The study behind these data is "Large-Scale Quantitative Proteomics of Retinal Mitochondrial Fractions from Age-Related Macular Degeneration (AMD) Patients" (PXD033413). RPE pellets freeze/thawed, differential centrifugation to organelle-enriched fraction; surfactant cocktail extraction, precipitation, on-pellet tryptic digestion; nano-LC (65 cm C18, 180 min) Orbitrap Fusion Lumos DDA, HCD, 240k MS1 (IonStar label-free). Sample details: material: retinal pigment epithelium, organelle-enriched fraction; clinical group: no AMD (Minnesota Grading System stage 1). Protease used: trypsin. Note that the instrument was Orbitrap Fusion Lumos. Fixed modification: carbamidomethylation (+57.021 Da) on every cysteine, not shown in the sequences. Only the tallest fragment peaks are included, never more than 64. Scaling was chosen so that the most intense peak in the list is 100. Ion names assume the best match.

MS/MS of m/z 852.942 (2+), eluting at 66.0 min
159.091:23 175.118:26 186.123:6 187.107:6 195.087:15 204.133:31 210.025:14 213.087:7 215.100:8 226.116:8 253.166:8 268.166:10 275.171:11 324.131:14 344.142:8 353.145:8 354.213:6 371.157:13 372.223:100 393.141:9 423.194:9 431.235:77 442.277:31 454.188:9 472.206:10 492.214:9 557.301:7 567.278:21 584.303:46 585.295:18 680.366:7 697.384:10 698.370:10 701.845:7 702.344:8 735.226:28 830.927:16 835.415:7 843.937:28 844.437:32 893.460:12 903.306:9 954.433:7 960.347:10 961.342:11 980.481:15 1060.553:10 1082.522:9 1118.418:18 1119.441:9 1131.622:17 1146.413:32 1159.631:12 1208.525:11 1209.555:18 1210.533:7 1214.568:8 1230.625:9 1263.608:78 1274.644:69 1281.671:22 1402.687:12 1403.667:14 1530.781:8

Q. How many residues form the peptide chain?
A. Residues: 14.

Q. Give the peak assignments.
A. [(159.091, "immonium W"), (175.118, "y1"), (268.166, "b3-H2O"), (431.235, "y3"), (442.277, "b4"), (701.845, "y11-NH3^2"), (702.344, "y11-NH3^2 isotope"), (843.937, "precursor-H2O^2"), (844.437, "precursor-NH3^2"), (893.460, "y7"), (980.481, "y8"), (1060.553, "b9"), (1131.622, "a10"), (1159.631, "b10"), (1263.608, "y10"), (1274.644, "b11"), (1402.687, "b12"), (1530.781, "b13")]

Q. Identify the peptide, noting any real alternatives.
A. ATIRPWSTFVDQQR, firm